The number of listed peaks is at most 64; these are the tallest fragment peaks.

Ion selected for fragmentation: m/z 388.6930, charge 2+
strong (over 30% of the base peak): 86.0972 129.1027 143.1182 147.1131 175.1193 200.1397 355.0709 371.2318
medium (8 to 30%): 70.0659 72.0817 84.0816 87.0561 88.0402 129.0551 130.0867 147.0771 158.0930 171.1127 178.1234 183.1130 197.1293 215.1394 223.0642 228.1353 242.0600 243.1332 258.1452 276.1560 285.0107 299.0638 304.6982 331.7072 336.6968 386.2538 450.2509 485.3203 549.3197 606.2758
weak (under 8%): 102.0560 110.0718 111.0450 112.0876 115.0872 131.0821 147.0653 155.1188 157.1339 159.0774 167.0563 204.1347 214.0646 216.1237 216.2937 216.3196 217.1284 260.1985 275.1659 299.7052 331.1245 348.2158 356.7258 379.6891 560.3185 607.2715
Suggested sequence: GLSNEEK, probability 0.70
Ion assignments:
y1 +K: 147.1131
y2 +E: 276.1560
y5 +SNE: 606.2758
b2 +GL: 171.1127
b3 +S: 258.1452
y1-H2O: 129.1027
y1-NH3: 130.0867
a2: 143.1182
parent-H2O(2+): 379.6891
internal SNE: 331.1245
immonium K-NH3: 84.0816
immonium L/I: 86.0972
immonium N: 87.0561
immonium E: 102.0560

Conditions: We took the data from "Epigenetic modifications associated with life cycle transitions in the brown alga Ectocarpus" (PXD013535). Sample from Ectocarpus siliculosus. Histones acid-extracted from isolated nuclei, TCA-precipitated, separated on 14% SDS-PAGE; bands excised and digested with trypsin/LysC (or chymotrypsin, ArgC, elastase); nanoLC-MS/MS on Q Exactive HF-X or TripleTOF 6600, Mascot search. The proteins were cleaved with trypsin. Fragment spectra were generated by HCD and measured on Q Exactive HF-X.